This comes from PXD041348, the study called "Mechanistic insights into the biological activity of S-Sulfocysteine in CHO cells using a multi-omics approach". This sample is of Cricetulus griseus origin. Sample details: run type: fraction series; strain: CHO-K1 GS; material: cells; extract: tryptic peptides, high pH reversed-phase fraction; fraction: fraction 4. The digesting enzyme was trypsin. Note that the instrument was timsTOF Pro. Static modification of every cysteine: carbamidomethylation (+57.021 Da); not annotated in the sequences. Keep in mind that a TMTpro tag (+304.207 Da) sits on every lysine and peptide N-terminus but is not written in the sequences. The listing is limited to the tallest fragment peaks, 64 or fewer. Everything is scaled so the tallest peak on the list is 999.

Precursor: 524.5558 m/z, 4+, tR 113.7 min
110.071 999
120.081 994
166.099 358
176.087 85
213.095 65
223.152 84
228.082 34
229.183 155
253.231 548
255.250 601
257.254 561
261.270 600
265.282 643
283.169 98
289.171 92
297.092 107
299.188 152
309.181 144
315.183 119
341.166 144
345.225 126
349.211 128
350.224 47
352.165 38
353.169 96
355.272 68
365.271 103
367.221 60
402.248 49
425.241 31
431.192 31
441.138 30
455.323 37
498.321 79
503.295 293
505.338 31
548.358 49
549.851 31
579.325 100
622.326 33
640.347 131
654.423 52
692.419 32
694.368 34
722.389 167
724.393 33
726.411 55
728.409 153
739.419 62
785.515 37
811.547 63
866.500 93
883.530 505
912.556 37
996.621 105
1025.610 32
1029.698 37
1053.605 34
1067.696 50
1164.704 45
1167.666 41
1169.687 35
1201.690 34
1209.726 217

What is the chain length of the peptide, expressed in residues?
The peptide is 15 residues long.

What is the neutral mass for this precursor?
Applying (m/z − 1.00728) × 4 yields 2094.194 Da.

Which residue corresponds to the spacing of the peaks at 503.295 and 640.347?
Here the gap is 137.052, a match for histidine (H) with its residue mass of 137.059.

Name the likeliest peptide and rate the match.
PIRPDIVNFVHTNLR
Estimated confidence: high

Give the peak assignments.
H immonium = 110.071, F immonium = 120.081, y3 = 402.248, int. PDIV = 425.241, y4 = 503.295, y5 = 640.347, b3-NH3 = 654.423, y6-NH3 = 722.389, y6 = 739.419, b5-NH3 = 866.500, b5 = 883.530, b6 = 996.621, b8 = 1209.726

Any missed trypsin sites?
None.

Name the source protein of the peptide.
Lactase-like protein (I79_006744, G3H8N4), residues 403 to 417 (shared; other genes: 1).

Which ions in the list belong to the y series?
y3, y4, y5 and y6.